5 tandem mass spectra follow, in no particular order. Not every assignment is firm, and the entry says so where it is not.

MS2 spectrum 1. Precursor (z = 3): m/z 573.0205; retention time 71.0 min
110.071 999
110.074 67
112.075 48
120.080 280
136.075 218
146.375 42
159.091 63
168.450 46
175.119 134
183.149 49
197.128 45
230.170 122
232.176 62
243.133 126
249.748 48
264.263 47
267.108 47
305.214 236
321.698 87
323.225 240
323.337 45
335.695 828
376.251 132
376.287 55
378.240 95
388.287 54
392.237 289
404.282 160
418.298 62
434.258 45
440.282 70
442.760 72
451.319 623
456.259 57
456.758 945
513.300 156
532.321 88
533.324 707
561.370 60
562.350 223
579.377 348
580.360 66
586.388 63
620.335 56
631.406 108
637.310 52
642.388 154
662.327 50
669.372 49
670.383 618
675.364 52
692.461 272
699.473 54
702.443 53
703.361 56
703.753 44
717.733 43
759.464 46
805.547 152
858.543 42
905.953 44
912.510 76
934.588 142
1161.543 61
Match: (tmtpro)-VQ(deam)HIQ(deam)LLQK(tmtpro) 99%
Theoretical neutral mass: 1716.0431 Da; Explained intensity: 69%; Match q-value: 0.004
Marked peaks:
imm. H 110.071
internal IQ(deam) 243.133
internal Q(deam)H 267.108
whole tag 305.214
b3++ 335.695
a1 376.287
b4++ 392.237
b1 404.282
y1 451.319
b5++ 456.758
b6++ 513.300
b2 533.324
y2-H2O 561.370
y2-NH3 562.350
y2 579.377
a3 642.388
b3 670.383
y3 692.461
y4 805.547
b5 912.510
y5 934.588

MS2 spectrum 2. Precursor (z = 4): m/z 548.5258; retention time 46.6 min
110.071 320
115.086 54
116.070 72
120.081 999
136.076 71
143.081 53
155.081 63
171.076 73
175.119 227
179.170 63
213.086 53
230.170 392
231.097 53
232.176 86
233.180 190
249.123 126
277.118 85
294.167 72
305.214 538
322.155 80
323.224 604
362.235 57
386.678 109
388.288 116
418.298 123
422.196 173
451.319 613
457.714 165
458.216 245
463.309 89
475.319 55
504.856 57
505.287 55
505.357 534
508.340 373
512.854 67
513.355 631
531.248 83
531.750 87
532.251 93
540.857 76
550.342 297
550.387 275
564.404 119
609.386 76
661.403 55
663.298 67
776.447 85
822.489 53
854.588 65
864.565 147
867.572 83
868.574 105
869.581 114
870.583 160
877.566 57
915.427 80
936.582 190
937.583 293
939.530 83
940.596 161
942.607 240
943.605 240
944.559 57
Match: HRHPDEAAFFDTASTGK(tmtpro) 99%
Theoretical neutral mass: 2190.0779 Da; Explained intensity: 34%; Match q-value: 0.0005
Marked peaks:
imm. H 110.071
imm. F 120.081
b2 294.167
whole tag 305.214
b5++ 322.155
b6++ 386.678
b7++ 422.196
y1 451.319
b8++ 457.714
y2 508.340
b9++ 531.248
b9++ isotope 531.750
b9++ 2nd isotope 532.251
y3 609.386

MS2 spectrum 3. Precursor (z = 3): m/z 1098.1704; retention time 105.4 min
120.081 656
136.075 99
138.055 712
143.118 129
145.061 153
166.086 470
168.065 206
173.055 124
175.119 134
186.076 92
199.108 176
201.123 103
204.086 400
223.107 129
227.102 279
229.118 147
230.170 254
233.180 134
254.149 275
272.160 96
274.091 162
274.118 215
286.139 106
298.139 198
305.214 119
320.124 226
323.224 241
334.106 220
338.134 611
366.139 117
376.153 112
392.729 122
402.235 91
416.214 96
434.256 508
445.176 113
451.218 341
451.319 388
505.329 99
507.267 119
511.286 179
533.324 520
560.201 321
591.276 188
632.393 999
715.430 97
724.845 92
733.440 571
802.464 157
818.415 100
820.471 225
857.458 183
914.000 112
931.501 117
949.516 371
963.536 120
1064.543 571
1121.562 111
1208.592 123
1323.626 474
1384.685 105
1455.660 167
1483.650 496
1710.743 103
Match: (tmtpro)-EVVTSEDGSDC(cam)PEAM(ox)DLGTLSGIGTLDGF 70% / (tmtpro)-EVVTSEDGSDC(cam)P(ox)EAMDLGTLSGIGTLDGF 25%
Marked peaks (first sequence):
imm. F 120.081
internal GS 145.061
y1 166.086
internal DG 173.055
internal PE-CO 199.108
internal VT 201.123
y2 223.107
internal PE 227.102
internal DL 229.118
internal LGT-H2O 254.149
internal LGT 272.160
internal DLG 286.139
internal PEA 298.139
whole tag 305.214
y3-H2O 320.124
internal AM(ox)D 334.106
y3 338.134
internal M(ox)DL 376.153
b1 434.256
internal PEAM(ox) 445.176
y4 451.218
a2 505.329
b2 533.324
internal PEAM(ox)D 560.201
y6-H2O 591.276
b3 632.393
b4-H2O 715.430
b4 733.440
b5-H2O 802.464
b5 820.471
b6-H2O 931.501
b6 949.516
b7 1064.543
b8 1121.562
b9 1208.592
b10 1323.626
a11 1455.660
b11 1483.650

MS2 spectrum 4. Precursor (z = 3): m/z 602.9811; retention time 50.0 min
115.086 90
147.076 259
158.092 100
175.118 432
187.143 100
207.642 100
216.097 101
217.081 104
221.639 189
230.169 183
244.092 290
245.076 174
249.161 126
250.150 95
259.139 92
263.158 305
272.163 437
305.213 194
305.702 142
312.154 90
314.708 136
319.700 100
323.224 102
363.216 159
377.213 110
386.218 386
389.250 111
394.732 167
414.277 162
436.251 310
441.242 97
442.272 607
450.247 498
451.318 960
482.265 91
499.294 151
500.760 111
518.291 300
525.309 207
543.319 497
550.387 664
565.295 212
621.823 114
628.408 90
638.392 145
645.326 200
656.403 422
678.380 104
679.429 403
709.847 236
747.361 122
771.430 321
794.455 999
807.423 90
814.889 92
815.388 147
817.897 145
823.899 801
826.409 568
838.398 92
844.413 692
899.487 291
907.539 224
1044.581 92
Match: (tmtpro)-MELERPGGN(deam)EITR 95%
Theoretical neutral mass: 1805.9266 Da; Explained intensity: 25%; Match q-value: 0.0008
Marked peaks:
y1-NH3 158.092
y1 175.118
y2-NH3 259.139
whole tag 305.213
y3 389.250
b1 436.251
b5++ 482.265
y9++ 500.760
y4 518.291
b2 565.295
y11++ 621.823
b9++ 645.326
b3 678.380
b10++ 709.847
y7 747.361
b4 807.423
y8-H2O 826.409
y8 844.413

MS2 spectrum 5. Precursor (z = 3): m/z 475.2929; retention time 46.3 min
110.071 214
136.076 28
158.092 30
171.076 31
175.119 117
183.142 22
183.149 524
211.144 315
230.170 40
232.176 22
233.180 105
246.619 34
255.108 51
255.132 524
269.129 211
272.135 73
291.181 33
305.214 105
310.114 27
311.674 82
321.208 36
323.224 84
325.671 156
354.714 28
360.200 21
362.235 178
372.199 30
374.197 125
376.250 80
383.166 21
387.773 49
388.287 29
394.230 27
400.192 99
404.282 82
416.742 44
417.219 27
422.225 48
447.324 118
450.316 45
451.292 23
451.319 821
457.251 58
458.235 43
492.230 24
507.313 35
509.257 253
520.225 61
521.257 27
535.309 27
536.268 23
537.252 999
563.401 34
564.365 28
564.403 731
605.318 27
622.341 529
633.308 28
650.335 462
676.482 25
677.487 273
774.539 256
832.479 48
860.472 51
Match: DRQHLPLIK(tmtpro) 99%
Theoretical neutral mass: 1422.8632 Da; Explained intensity: 75%; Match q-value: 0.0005
Marked peaks:
imm. H 110.071
internal LP-CO 183.149
internal LP 211.144
b2-NH3 255.108
b4++ 269.129
b2 272.135
whole tag 305.214
b5++ 325.671
a3 372.199
b6++ 374.197
b3-NH3 383.166
y4++ 387.773
b3 400.192
b7-NH3++ 422.225
y1 451.319
a4 509.257
b4-NH3 520.225
internal RQHL 535.309
b4 537.252
y2 564.403
a5 622.341
b5-NH3 633.308
b5 650.335
y3 677.487
y4 774.539
a7 832.479
b7 860.472

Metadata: The specimen is from Homo sapiens. Digestion was done with trypsin. MS instrument: Orbitrap Exploris 480 | fragmentation: HCD.